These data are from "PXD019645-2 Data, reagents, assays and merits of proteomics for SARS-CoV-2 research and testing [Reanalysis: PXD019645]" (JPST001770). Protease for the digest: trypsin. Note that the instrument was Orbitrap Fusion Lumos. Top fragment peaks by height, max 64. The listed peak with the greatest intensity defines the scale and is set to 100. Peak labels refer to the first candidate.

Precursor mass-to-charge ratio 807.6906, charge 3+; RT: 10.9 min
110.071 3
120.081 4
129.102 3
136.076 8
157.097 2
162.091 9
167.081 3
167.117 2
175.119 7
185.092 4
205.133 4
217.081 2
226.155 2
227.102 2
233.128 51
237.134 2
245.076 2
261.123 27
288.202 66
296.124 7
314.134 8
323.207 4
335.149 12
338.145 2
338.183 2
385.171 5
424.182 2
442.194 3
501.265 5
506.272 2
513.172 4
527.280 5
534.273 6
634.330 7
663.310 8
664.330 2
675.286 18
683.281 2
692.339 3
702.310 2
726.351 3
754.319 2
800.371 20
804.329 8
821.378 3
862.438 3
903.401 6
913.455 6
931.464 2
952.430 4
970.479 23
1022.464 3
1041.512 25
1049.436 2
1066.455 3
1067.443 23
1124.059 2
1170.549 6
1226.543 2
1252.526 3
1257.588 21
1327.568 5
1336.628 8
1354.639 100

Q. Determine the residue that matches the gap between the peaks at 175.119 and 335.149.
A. Difference 160.030, in line with cysteine (C) with carbamidomethylation (residue mass 160.031).

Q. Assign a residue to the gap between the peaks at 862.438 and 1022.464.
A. Observed difference: 160.026. Matching residue: cysteine (C) with carbamidomethylation. Residue mass: 160.031.

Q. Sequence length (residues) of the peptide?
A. Residue count: 20.

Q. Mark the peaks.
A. b14-18^2 = 800.371; y5 = 675.286; y2 = 335.149; imm Y = 136.076; y6 = 804.329; y1 = 175.119; b6 = 634.330; y7 = 903.401; imm F = 120.081; b8 = 862.438; b9 = 1022.464; y10 = 1252.526; imm H = 110.071; y8 = 1066.455; b2 = 237.134; b3 = 338.183; b5 = 506.272; b11 = 1226.543; y8-17 = 1049.436; y5^2 = 338.145; y3-17^2 = 217.081

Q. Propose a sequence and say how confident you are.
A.
1. HVTPAQIDC[+57.0215]FGEYVEPQDC[+57.0215]R [confident]

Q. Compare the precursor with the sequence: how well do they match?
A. m/z calculated: 807.6915. Resulting error: -1.1 ppm.

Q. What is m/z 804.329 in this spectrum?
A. That's y6 at m/z 804.329, in other words the last 6 residues (EPQDCR), charge 1+.

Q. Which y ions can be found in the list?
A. y1, y2, y5, y6, y7, y8 and y10.

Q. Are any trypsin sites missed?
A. Zero.